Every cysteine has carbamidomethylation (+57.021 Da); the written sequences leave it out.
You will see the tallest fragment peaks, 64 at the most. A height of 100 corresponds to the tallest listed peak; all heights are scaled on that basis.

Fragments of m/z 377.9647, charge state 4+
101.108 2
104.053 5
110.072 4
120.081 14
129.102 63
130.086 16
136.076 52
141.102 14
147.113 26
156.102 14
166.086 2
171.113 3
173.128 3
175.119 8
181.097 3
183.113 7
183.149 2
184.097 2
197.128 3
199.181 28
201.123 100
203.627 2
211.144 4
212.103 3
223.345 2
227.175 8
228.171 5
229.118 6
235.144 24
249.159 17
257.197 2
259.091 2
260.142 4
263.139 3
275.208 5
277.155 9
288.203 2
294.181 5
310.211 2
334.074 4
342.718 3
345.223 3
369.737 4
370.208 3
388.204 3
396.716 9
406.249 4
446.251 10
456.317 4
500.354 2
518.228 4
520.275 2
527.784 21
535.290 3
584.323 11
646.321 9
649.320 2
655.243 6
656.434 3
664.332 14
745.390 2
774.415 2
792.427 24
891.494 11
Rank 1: DIILYVKEEMKK (99%)
Chemical formula: C69H117N15O20S
Calculated monoisotopic mass: 1507.8320 Da
Precursor error: -1.5 ppm
Organism: Homo sapiens
Measured neutral mass: 1507.830 Da
Peak assignments:
mz,ion
101.108,immonium K
104.053,immonium M
129.102,y1-H2O
130.086,y1-NH3
136.076,immonium Y
147.113,y1
199.181,int II-CO
201.123,a2
203.627,y3 2+
227.175,int II
228.171,int VK
229.118,b2
235.144,int YV-CO
249.159,int LY-CO
257.197,y2-H2O
259.091,int EE
260.142,int MK
263.139,int YV
275.208,y2
277.155,int LY
388.204,y6-NH3 2+
396.716,y6 2+
406.249,y3
446.251,y7 2+
518.228,int KEEM
520.275,int YVKE
527.784,y8 2+
535.290,y4
584.323,y9 2+
646.321,y5-H2O
664.332,y5
774.415,y6-H2O
792.427,y6
891.494,y7

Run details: The analysed material came from Homo sapiens. Experimental condition: material: liver tissue; method: LC-MS/MS, Q Exactive HF. Protease: trypsin. Method used for fragmentation: HCD.